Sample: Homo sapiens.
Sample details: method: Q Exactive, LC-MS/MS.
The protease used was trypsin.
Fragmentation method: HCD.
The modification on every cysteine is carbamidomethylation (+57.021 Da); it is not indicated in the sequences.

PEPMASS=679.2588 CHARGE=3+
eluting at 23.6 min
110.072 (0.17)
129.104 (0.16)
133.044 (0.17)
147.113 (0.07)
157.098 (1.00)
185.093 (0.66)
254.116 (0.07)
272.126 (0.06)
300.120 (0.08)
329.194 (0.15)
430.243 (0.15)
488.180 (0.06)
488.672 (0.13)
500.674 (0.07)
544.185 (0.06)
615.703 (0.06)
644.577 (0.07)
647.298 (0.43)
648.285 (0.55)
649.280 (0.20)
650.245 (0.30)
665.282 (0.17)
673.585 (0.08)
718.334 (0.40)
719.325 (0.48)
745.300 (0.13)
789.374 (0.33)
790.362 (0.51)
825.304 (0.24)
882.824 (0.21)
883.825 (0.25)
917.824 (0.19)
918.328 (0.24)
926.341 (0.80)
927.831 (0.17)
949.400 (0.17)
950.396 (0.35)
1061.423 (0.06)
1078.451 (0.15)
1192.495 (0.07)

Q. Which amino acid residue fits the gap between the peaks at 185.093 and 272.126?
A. Spacing 87.033 -> serine (S), residue mass 87.032.

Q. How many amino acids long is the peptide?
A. 18 residues in total.

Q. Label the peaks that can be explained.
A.
329.194  y3
430.243  y4
647.298  y6
718.334  y7
789.374  y8
949.400  y9
1078.451  y10
1192.495  y11
665.282  y12^2
745.300  y13^2
825.304  y14^2
882.824  y15^2
926.341  y16^2
650.245  y17^3
185.093  b2
272.126  b3
544.185  b9^2
1061.423  y10-17
917.824  y16-17^2
254.116  b3-18
157.098  a2
673.585  precursor-17^3
300.120  PSD internal
110.072  immonium H
133.044  immonium C(cam)
918.328  y16-17^2 isotope

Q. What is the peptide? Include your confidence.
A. {"SPSDCCHNQ(+0.98)CAAGCTGPR": "probable", "SPSDCCHN(+0.98)QCAAGCTGPR": "unlikely"}